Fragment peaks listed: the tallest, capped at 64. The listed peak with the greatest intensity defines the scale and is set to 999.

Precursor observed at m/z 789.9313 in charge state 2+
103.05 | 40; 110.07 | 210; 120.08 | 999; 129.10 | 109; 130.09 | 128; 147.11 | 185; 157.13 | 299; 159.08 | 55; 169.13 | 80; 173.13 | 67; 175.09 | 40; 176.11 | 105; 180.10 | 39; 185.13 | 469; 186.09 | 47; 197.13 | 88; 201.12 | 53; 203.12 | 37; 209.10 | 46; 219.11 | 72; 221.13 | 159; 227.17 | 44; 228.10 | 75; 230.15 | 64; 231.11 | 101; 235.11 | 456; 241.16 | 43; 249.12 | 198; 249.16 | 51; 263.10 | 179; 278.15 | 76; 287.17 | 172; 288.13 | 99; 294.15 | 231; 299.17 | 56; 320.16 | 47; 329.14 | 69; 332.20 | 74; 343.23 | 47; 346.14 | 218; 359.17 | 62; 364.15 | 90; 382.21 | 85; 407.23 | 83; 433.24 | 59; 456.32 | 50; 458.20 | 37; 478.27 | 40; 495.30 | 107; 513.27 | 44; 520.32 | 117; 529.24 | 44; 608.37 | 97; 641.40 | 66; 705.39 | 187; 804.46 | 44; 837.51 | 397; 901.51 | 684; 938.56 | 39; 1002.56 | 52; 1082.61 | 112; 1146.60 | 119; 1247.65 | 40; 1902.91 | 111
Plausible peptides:
1. IAFTGSTPVGQLIM[+15.9949]K (confidence 99%)
Modifications: oxidation on M14
Monoisotopic mass: 1577.8487 Da
Precursor mass error: -0.4 ppm
Bonds covered: 11 of 14
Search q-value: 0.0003
Identified fragments:
m/z 120.08: immonium F
m/z 129.10: y1-18
m/z 130.09: y1-17
m/z 147.11: y1
m/z 157.13: a2
m/z 159.08: int. TG
m/z 169.13: int. PV-28
m/z 185.13: b2
m/z 186.09: int. GQ
m/z 197.13: int. PV
m/z 219.11: int. AF
m/z 221.13: int. FT-28
m/z 227.17: int. LI
m/z 230.15: y2-64
m/z 231.11: int. FT-18
m/z 249.12: int. FT
m/z 294.15: y2
m/z 299.17: int. GQL
m/z 320.16: int. AFT
m/z 332.20: b3
m/z 343.23: y3-64
m/z 382.21: int. PVGQ
m/z 407.23: y3
m/z 433.24: b4
m/z 456.32: y4-64
m/z 520.32: y4
m/z 608.37: int. PVGQLI
m/z 641.40: y6-64
m/z 705.39: y6
m/z 804.46: y7
m/z 837.51: y8-64
m/z 901.51: y8
m/z 938.56: y9-64
m/z 1002.56: y9

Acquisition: The digest was prepared with trypsin. Spectra from Q Exactive. Peaks come from MaxQuant's processed lists, in which most multiply charged fragments are given as 1+.